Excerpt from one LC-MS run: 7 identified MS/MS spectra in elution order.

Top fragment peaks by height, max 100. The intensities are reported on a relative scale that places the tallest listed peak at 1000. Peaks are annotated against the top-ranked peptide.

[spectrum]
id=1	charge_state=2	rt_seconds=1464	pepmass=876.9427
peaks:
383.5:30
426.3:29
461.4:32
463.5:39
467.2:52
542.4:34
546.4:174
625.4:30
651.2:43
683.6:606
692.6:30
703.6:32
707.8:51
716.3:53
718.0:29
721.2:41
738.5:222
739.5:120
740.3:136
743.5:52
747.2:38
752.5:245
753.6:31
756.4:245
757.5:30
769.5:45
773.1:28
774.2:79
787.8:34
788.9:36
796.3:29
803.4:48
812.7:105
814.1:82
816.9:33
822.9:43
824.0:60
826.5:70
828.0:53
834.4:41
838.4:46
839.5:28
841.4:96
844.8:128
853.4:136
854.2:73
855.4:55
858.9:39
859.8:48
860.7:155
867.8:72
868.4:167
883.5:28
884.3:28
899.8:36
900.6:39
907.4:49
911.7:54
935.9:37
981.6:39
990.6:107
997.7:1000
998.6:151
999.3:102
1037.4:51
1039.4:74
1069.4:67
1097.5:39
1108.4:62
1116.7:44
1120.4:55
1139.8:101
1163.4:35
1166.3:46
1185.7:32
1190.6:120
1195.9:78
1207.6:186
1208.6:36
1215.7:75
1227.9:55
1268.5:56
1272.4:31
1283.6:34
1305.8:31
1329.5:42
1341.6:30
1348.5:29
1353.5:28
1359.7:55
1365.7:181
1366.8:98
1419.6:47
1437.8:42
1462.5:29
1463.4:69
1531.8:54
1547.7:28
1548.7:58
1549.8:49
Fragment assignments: 997.7 = y11, 683.6 = y15^2, 756.4 = b8, 738.5 = b8-18, 1207.6 = b13, 1365.7 = y15, 546.4 = y6, 998.6 = y11 iso1, 853.4 = b9, 1190.6 = b13-17, 1139.8 = y13, 1366.8 = y15 iso1, 1531.8 = b17-18, 467.2 = b5-18, 803.4 = y9, 900.6 = y10, 1208.6 = b13 iso1, 757.5 = b8 iso1, 883.5 = y10-17
Proposed peptides:
#1 TNTAPEAAPPSGLPGTSGK - almost certain, 99%
Theoretical neutral mass: 1751.8690 Da | Precursor error: +1.1 ppm | Protein match: Sigma-54-dependent Fis family transcriptional regulator (B2M23_03450, A0AAC9QRP8) | Position in protein: 411-429

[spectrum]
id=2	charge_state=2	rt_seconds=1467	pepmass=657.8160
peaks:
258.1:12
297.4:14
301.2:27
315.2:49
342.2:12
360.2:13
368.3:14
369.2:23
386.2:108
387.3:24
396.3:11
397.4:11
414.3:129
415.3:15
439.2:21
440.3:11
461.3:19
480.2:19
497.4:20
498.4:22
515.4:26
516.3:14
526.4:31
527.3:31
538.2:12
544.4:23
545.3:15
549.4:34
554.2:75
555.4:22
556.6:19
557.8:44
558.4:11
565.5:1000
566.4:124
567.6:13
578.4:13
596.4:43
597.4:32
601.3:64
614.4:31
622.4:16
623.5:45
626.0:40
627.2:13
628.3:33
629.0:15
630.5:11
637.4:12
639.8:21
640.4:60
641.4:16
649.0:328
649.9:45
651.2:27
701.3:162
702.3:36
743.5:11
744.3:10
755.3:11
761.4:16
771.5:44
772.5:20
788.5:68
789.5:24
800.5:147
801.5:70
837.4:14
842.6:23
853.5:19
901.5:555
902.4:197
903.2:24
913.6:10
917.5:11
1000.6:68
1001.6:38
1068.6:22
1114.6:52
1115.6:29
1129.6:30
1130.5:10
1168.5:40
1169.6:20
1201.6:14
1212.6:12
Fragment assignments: 901.5 = y7, 649.0 = p-18^2, 902.4 = y7 iso1, 701.3 = y5, 800.5 = y6, 414.3 = b4, 386.2 = a4, 554.2 = y4, 801.5 = y6 iso1, 1000.6 = y8, 1114.6 = y9, 315.2 = b3, 557.8 = y9^2, 596.4 = b6-18, 1168.5 = b10, 1001.6 = y8 iso1, 702.3 = y5 iso1, 614.4 = b6, 1115.6 = y9 iso1, 515.4 = b5, 555.4 = y4 iso1, 498.4 = b5-17, 439.2 = y3, 1169.6 = b10 iso1, 415.3 = b4 iso1
Proposed peptides:
#1 LSNVTVM(ox)DYEK - almost certain, 99%
Theoretical neutral mass: 1313.6173 Da | Precursor error: +0.1 ppm

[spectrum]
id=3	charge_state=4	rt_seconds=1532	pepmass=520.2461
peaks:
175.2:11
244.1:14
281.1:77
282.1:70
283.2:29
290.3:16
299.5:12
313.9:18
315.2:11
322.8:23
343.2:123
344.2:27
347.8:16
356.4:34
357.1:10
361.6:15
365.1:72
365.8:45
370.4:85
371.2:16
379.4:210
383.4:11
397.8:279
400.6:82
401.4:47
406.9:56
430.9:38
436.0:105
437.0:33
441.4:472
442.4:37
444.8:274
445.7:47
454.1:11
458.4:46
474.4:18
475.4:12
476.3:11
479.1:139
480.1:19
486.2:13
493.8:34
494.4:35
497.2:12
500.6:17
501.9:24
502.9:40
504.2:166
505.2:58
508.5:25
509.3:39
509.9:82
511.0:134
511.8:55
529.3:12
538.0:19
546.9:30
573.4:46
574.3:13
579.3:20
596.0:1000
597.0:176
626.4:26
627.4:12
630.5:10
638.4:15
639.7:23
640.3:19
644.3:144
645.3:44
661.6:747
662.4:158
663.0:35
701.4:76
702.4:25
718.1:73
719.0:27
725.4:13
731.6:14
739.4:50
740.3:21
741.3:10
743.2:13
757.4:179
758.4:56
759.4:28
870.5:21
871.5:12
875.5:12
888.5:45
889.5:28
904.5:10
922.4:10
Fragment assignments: 596.0 = y11^2, 661.6 = y12^2, 441.4 = y12^3, 397.8 = y11^3, 444.8 = b7^2, 379.4 = b6^2, 757.4 = b6, 644.3 = b5, 479.1 = y13^3, 343.2 = y3, 370.4 = b6-18^2, 701.4 = y6, 758.4 = b6 iso1, 739.4 = b6-18, 888.5 = b7, 645.3 = b5 iso1, 493.8 = y9^2, 546.9 = b9^2, 889.5 = b7 iso1, 702.4 = y6 iso1, 870.5 = b7-18, 871.5 = b7-18 iso1
Proposed peptides:
#1 ERNDEIMFGADVKDDPAR - almost certain, 99%
Theoretical neutral mass: 2076.9535 Da | Precursor error: +0.9 ppm

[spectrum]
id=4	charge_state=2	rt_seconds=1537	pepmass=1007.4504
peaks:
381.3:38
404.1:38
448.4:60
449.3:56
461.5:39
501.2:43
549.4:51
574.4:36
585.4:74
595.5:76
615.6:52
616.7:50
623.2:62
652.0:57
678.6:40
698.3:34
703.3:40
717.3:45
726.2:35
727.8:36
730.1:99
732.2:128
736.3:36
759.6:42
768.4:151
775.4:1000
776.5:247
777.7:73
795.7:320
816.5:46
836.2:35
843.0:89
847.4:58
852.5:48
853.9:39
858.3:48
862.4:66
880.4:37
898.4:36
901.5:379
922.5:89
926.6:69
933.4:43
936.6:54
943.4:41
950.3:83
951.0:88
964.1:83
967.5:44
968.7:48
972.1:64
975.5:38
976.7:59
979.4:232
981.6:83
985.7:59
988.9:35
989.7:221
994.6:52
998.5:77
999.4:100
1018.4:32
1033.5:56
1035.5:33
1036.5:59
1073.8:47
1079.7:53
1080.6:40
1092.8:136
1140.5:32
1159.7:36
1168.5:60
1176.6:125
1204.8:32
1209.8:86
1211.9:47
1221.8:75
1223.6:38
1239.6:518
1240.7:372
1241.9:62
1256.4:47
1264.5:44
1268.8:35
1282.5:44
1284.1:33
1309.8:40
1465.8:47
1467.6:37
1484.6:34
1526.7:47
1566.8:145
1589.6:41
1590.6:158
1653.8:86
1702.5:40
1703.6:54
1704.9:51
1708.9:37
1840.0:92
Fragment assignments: 775.4 = y7, 1239.6 = b11, 901.5 = y16^2, 1240.7 = b11 iso1, 795.7 = y14^2, 776.5 = y7 iso1, 979.4 = y9, 1566.8 = b14, 999.4 = p-17^2, 1840.0 = b17, 843.0 = y15-18^2, 922.5 = y8, 951.0 = y17^2, 1653.8 = b15, 585.4 = b5, 448.4 = y4, 847.4 = b7, 549.4 = y5, 1465.8 = b13, 1282.5 = y12, 1589.6 = y14, 1035.5 = b9
Proposed peptides:
#1 IVVLC(cam)M(ox)DSTGM(ox)PETSADR - almost certain, 99%
Theoretical neutral mass: 2012.8853 Da | Precursor error: +0.5 ppm

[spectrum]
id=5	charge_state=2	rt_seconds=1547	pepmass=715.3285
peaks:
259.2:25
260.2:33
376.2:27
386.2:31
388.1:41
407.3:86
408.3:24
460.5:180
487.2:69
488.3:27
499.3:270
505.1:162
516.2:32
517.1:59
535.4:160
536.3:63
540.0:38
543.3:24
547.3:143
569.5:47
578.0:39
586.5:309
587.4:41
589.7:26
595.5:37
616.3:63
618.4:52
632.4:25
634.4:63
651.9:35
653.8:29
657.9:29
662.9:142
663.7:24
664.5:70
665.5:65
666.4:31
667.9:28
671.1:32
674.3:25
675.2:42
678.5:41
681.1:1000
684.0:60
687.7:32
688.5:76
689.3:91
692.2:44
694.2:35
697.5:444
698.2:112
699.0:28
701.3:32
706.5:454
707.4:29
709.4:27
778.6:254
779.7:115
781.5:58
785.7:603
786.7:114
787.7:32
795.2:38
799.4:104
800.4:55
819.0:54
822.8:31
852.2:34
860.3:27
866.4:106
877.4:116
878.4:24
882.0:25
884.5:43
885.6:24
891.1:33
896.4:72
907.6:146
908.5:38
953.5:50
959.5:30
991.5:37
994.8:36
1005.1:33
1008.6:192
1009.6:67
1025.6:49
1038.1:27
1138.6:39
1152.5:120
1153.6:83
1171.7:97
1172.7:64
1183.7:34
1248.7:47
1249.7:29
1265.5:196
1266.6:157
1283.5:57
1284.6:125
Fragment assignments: 706.5 = p-18^2, 586.5 = y9^2, 778.6 = y6, 1265.5 = b10-18, 1008.6 = y8, 505.1 = y8^2 or b4-18, 535.4 = y4, 907.6 = y7, 1152.5 = b9-18, 877.4 = b7-18, 779.7 = y6 iso1, 1171.7 = y9, 407.3 = y3, 664.5 = y5, 1009.6 = y8 iso1, 1172.7 = y9 iso1, 634.4 = b5-18, 536.3 = y4 iso1, 908.5 = y7 iso1, 991.5 = y8-17, 260.2 = y2, 259.2 = b2, 408.3 = y3 iso1
Proposed peptides:
#1 EEYTENEQFIK - almost certain, 99%
Theoretical neutral mass: 1428.6409 Da | Precursor error: +1.1 ppm

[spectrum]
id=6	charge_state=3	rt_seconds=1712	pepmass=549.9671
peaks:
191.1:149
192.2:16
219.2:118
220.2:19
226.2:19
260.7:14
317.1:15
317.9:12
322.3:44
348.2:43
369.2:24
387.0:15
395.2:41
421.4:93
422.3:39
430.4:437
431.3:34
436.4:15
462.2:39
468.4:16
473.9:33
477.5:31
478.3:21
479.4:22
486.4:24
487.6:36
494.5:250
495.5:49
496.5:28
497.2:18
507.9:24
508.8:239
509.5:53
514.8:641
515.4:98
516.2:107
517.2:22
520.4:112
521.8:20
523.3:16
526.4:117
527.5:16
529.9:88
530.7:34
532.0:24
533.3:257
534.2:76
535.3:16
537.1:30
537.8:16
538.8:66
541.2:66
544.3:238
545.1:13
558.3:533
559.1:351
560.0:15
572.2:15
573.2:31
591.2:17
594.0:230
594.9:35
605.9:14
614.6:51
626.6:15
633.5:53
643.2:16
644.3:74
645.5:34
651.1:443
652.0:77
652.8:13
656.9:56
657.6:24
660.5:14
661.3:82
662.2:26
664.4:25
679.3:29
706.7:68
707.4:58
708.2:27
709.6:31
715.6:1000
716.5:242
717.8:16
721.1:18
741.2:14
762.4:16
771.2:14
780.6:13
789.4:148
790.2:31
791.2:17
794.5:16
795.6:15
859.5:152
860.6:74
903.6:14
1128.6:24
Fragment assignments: 715.6 = y13^2, 558.3 = y10^2, 651.1 = y12^2, 430.4 = y7^2, 533.3 = b5, 494.5 = y8^2, 544.3 = p-18^3, 594.0 = y11^2, 859.5 = y7, 191.1 = a2, 789.4 = b8, 219.2 = b2, 526.4 = y14^3, 520.4 = y4, 516.2 = b5-17, 421.4 = y3, 529.9 = y9^2, 661.3 = b7, 534.2 = b5 iso1, 644.3 = b7-17, 860.6 = y7 iso1, 633.5 = y5, 614.6 = b12^2, 348.2 = b3, 395.2 = b8^2, 462.2 = b4, 645.5 = b7-17 iso1, 573.2 = b6-17, 790.2 = b8 iso1, 662.2 = b7 iso1, 1128.6 = b11, 517.2 = b5-17 iso1
Proposed peptides:
#1 AFENAGAKPEIVVFR - almost certain, 99%
Theoretical neutral mass: 1646.8780 Da | Precursor error: +0.9 ppm

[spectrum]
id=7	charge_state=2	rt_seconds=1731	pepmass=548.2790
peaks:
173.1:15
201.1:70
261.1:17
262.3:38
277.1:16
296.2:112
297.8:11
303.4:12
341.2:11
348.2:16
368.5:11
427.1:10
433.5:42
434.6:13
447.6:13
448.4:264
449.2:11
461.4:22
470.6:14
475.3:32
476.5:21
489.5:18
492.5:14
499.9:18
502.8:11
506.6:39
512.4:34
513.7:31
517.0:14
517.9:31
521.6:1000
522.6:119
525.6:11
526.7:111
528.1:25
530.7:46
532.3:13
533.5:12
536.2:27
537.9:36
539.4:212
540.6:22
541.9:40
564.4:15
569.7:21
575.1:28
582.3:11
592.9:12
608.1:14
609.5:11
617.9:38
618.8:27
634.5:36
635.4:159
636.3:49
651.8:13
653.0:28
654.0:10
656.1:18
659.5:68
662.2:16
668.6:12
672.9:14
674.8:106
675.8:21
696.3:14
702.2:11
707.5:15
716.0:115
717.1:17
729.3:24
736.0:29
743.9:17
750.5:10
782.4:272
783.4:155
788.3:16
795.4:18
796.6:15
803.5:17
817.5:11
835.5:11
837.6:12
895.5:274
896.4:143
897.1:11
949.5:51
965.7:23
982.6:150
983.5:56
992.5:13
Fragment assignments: 895.5 = y7, 782.4 = y6, 448.4 = y7^2, 539.4 = p-18^2, 635.4 = y5, 783.4 = y6 iso1, 982.6 = y8, 896.4 = y7 iso1, 296.2 = b3-18, 201.1 = b2, 983.5 = y8 iso1, 949.5 = b8, 636.3 = y5 iso1, 262.3 = y2, 475.3 = y4, 461.4 = b4
Proposed peptides:
#1 ISLFC(cam)NVDK - almost certain, 99%
Theoretical neutral mass: 1094.5430 Da | Precursor error: +0.4 ppm | Protein match: CTP synthase (pyrG, A0AAC9QYV7) | Position in protein: 227-235

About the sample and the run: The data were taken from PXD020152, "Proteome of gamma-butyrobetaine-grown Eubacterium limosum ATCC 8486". Derived from Eubacterium limosum. The sample: strain: ATCC 8486; genome: CP019962.1; material: cells; treatment: gamma-butyrobetaine as growth substrate; dose: 50 mM; medium: defined anaerobic low salt medium. enzyme=trypsin. Measurements were performed with Orbitrap Fusion as the instrument. Fragment m/z values are accurate only to about 0.5.